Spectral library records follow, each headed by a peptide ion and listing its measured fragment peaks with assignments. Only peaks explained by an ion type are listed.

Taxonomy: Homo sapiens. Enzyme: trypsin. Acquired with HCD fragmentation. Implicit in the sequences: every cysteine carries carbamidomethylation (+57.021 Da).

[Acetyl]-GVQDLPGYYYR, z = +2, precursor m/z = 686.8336
136.077 192 imm(Y)
155.082 44 PG internal
158.093 52 y1-NH3
175.120 205 y1
181.098 53 b2-H2O
199.109 48 b2
201.125 212 DL-CO internal
229.119 134 DL internal
310.142 39 b3-NH3
318.147 88 PGY internal
321.159 22 y2-NH3
409.699 20 y6^2+
425.169 153 b4-NH3
442.196 223 b4
481.212 46 PGYY internal
484.224 24 y3-NH3
501.248 43 y3
538.255 15 b5-NH3
555.283 44 b5
644.280 22 PGYYY internal
664.314 49 y4
709.357 16 b7
721.333 115 y5
801.365 46 y6-NH3
818.388 999 y6
931.473 430 y7
1046.496 126 y8
1157.526 24 y9-NH3
Reliability: 0.99

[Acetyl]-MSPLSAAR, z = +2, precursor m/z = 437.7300
146.063 155 a1
157.097 162 SP-CO internal
157.109 10 y1-H2O
158.093 34 y1-NH3
167.082 15 SP-H2O internal
174.058 190 b1
175.119 191 y1
183.149 308 PL-CO internal
185.092 131 SP internal
211.144 128 PL internal
229.129 52 y2-NH3
243.079 45 b2-H2O
246.156 40 y2
261.090 70 b2
280.164 53 SPL-H2O internal
298.175 67 SPL internal
298.679 80 y6-H2O^2+
300.168 19 y3-NH3
307.684 376 y6^2+
317.192 155 y3
340.131 173 b3-H2O
351.200 38 y7^2+
386.214 18 y4-H2O
387.199 41 y4-NH3
404.224 999 y4
428.722 35 precursor-H2O^2+
499.295 64 y5-H2O
517.308 762 y5
614.361 455 y6
683.380 11 y7-H2O
701.393 185 y7
Reliability: 0.90

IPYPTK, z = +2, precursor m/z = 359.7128
129.103 121 y1-H2O
130.087 57 y1-NH3
136.076 123 imm(Y)
147.114 127 y1
171.114 40 PT-CO internal
183.151 74 a2
199.109 61 PT internal
211.145 50 b2
230.151 31 y2-H2O
233.130 236 PY-CO internal
248.162 85 y2
261.125 158 PY internal
303.170 641 y5^2+
327.204 90 y3-H2O
345.215 999 y3
459.226 34 PYPT internal
490.266 29 y4-H2O
508.280 279 y4
587.322 26 y5-H2O
605.333 745 y5
Reliability: 0.99